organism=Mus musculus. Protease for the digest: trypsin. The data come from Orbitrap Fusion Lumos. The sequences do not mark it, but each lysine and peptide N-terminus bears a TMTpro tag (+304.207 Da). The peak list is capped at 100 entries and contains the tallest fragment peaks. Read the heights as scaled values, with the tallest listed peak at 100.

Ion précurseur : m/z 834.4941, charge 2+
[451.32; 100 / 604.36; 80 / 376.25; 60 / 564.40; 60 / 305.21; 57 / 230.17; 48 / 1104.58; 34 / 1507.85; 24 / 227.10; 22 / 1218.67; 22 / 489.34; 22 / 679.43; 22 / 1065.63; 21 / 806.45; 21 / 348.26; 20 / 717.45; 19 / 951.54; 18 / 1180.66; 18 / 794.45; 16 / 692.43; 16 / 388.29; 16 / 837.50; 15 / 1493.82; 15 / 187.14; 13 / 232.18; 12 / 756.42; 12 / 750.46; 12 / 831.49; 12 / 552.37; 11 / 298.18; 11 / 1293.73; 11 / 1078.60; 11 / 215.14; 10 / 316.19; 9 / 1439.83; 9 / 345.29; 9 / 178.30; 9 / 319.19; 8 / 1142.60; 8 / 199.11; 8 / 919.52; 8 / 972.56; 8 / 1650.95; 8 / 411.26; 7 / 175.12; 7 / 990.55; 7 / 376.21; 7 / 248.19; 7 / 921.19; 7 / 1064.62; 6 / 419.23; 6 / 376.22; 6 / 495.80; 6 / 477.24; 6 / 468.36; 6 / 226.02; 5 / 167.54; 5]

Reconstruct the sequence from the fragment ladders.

The neutral mass of the precursor (m/z 834.4941, 2+) is 1666.974 Da.

y series, reading in from the C-terminus, initial value water plus a proton (19.018):
y1 451.32: +432.30 = K(+304.21)
y2 564.40: +113.08 = L/I
y3 679.43: +115.03 = D
y4 750.46: +71.03 = A
y5 837.50: +87.04 = S
y6 951.54: +114.04 = N
y7 1064.62: +113.08 = L/I
From the final y ion to the whole peptide (MH+): 603.36 = tentatively L/I + W, after taking off the terminal +304.21, order unknown

b fragments, read from the N-terminus, starting with one proton (1.007):
b1 376.25: +375.24 = A with the terminal +304.21
b2 489.34: +113.09 = L/I
b3 604.36: +115.02 = D
b4 717.45: +113.09 = L/I
b5 831.49: +114.04 = N
b? 1104.58: +273.09 = residues left unassigned
Step from the last b ion to MH+ less water: 545.39 = tentatively K(+304.21) + L/I, order unknown

Matched peptide: AIDINSADIK. Calculated mass: 1666.975 Da. Telling L from I takes more than these masses.

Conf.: high
Identified fragments: 305.21 -> cleaved tag; 348.26 -> a1; 376.25 -> b1; 451.32 -> y1; 489.34 -> b2; 564.40 -> y2; 604.36 -> b3; 679.43 -> y3; 717.45 -> b4; 750.46 -> y4; 831.49 -> b5; 837.50 -> y5; 951.54 -> y6; 1064.62 -> y7; 1104.58 -> b8